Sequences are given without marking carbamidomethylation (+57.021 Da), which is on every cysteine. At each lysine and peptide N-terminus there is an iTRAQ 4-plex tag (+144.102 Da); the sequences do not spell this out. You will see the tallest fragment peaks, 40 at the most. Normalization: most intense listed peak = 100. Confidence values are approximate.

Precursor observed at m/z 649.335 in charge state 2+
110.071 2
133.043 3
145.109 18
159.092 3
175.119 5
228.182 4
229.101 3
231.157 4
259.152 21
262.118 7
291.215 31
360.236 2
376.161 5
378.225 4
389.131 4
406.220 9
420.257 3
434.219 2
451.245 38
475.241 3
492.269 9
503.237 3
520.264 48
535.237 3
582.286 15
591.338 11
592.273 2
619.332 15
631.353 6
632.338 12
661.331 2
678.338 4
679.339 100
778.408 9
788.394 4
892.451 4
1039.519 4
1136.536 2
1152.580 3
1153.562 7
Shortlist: {"NFNVPMCK": 0.99}
Mods: only the fixed ones
Elemental formula: C51[13C]6H92N14[15N]2O14S2
Calculated monoisotopic mass: 1296.6562 Da
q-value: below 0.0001
Observed mass: 1296.655 Da
Residues whose order the peaks leave open: none
Peaks accounted for: C(cam) immonium = 133.04, whole tag = 145.11, internal PM = 229.10, a1+ = 231.16, b1+ = 259.15, internal FN = 262.12, y1+ = 291.22, a2+ = 378.23, internal PMC = 389.13, b2+ = 406.22, y2-NH3+ = 434.22, y2+ = 451.25, a3+ = 492.27, b3-NH3+ = 503.24, b3+ = 520.26, y3+ = 582.29, a4+ = 591.34, b4+ = 619.33, y4-H2O+ = 661.33, y4+ = 679.34, y5+ = 778.41, y6+ = 892.45, y7+ = 1039.52

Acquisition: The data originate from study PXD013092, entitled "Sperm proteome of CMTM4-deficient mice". Sampled organism(s): Mus musculus. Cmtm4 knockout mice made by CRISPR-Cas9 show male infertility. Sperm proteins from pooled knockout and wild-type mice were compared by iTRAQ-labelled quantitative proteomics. Sample details: material: sperm; itraq mix: Cmtm4 knockout and wild type. The protease used was trypsin. Source instrument: Q Exactive.